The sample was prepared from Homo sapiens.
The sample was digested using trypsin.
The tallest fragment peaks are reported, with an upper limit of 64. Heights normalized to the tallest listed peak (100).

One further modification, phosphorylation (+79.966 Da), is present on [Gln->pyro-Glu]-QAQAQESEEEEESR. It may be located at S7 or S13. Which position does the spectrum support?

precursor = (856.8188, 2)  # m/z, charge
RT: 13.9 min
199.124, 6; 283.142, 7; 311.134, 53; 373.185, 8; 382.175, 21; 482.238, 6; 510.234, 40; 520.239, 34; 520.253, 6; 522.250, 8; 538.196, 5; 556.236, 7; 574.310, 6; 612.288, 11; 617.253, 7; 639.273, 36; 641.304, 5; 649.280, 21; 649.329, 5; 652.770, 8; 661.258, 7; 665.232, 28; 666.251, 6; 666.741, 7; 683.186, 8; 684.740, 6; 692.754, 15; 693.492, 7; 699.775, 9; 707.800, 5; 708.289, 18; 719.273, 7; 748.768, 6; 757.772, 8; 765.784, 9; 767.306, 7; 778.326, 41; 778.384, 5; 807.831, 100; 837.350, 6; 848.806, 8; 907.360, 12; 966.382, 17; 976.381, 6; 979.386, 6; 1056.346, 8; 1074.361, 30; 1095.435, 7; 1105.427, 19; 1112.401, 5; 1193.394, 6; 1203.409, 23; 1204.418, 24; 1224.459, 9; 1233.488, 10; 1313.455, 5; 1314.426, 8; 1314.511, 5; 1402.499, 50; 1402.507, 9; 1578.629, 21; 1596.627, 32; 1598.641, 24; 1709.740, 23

The modified residue is S7: [Gln->pyro-Glu]-QAQAQES[Phospho]EEEEESR. A modification at S7 accounts for y4 at 520.239, y5 at 649.280 and y6 at 778.326, whereas one at S13 does not.

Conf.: high, 99%
Peak annotations: 807.83 (precursor-H3PO4++), 311.13 (b3), 1402.50 (y11), 778.33 (y6), 510.23 (b5), 639.27 (b6), 520.24 (y4), 1074.36 (y8), 1204.42 (y9 13C), 1203.41 (y9), 382.18 (b4), 649.28 (y5), 1105.43 (y9-H3PO4), 708.29 (b7-H3PO4), 966.38 (b9-H3PO4), 692.75 (y11-H2O++), 907.36 (y7), 1233.49 (y10-H3PO4), 1224.46 (b11-H3PO4), 765.78 (y12++), 1056.35 (y8-H2O), 1314.43 (y10-NH3), 373.19 (y3-H2O), 652.77 (y11-H3PO4++), 617.25 (y10-H3PO4++), 1095.44 (b10-H3PO4), 283.14 (a3), 1193.39 (b10), 837.35 (b8-H3PO4), 482.24 (a5), 976.38 (y8-H3PO4), 1313.46 (y10-H2O)